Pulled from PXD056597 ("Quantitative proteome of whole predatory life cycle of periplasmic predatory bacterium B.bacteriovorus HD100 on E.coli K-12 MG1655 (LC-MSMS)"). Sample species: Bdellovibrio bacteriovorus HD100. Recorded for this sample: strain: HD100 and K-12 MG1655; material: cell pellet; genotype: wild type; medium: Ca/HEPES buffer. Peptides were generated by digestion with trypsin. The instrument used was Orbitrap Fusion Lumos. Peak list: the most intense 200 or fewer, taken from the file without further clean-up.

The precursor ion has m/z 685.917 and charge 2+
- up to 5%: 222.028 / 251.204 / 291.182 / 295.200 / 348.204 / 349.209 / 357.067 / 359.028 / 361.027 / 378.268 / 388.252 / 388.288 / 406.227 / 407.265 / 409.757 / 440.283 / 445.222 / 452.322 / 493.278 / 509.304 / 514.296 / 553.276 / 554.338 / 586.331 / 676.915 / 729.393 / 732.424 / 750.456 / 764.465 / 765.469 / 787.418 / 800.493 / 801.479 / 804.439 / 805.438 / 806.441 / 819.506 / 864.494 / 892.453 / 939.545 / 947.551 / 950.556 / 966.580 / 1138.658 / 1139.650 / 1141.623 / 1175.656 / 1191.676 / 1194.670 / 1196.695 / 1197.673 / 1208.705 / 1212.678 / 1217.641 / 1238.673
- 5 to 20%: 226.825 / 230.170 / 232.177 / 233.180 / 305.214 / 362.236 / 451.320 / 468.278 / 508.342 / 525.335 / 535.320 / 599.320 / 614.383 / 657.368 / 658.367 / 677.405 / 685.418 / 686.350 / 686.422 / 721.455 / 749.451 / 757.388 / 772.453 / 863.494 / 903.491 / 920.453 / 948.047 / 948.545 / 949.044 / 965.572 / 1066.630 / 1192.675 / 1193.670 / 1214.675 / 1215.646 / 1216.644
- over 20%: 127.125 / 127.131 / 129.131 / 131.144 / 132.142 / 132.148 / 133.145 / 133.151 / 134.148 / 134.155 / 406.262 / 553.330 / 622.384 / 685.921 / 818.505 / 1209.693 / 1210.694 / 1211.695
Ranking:
- (tmtpro)-TFPVNGK(tmtpro) (confident)
Formula: C51[13C]14H105N11[15N]4O16; Calculated monoisotopic mass: 1369.8215 Da; Matched intensity: 71%; Backbone bonds with an ion: 6 of 6; From protein: Xaa-Pro aminopeptidase (AZI86_07595, A0A150WRR0); Location: 275-281; Protein's organism: Bdellovibrio bacteriovorus; Measured neutral mass: 1369.819 Da; Order taken from the database: none
Marked peaks: reporter ion 127.125, reporter ion 127.131, reporter ion 129.131, reporter ion 131.144, reporter ion 132.142, reporter ion 132.148, reporter ion 133.145, reporter ion 133.151, reporter ion 134.148, reporter ion 134.155, tag ion 305.214, a1+ 378.268, b1+ 406.262, b1+ M+1 407.265, y5++ 409.757, y1+ 451.320, y1+ M+1 452.322, y2+ 508.342, a2+ 525.335, b2-H2O+ 535.320, b2+ 553.330, b2+ M+1 554.338, y3+ 622.384, parent-H2O++ 676.915, parent-NH3++ 677.405, parent++ 685.921, parent++ M+1 686.422, y4+ 721.455, b4+ 749.451, b4+ M+1 750.456, y5-NH3+ 801.479, y5+ 818.505, y5+ M+1 819.506, b5+ 863.494, b5+ M+1 864.494, b6-NH3+ 903.491, y6-NH3+ 948.545, y6+ 965.572, y6+ M+1 966.580